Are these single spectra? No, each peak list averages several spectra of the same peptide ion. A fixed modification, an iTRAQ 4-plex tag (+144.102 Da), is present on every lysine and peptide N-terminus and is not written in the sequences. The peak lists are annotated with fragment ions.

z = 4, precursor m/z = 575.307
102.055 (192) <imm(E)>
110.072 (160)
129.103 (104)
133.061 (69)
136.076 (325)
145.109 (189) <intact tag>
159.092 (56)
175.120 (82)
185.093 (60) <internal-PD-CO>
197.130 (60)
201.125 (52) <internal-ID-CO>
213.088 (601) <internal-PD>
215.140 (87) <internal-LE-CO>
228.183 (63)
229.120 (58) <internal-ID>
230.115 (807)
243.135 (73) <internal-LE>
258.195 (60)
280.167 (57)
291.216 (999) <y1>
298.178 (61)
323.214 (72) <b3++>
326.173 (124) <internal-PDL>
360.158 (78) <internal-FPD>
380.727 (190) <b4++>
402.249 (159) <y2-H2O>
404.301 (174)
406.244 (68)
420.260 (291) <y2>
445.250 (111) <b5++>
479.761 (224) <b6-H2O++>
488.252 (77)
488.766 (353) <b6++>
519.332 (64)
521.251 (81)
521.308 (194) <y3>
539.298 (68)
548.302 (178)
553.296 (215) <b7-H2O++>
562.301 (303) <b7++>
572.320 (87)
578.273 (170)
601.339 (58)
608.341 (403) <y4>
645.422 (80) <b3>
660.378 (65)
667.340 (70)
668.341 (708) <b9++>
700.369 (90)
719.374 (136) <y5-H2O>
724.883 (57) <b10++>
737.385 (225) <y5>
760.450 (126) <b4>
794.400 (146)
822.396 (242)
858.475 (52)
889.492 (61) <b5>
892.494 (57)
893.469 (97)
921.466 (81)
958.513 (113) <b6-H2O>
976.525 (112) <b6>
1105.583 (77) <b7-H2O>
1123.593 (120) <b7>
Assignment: KIDDESFPDLLESTEK (99%)
Monoisotopic mass: 2297.2004 Da; Matched intensity: 64%; Backbone bonds with an ion: 12 of 15; Protein: Uncharacterized protein MAL13P1.336 (MAL13P1.336, Q8ID39); Residues the ladder does not order: K1-D3, P8-D9

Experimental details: The origin of the sample is Plasmodium falciparum. For these spectra the fragmentation method was HCD.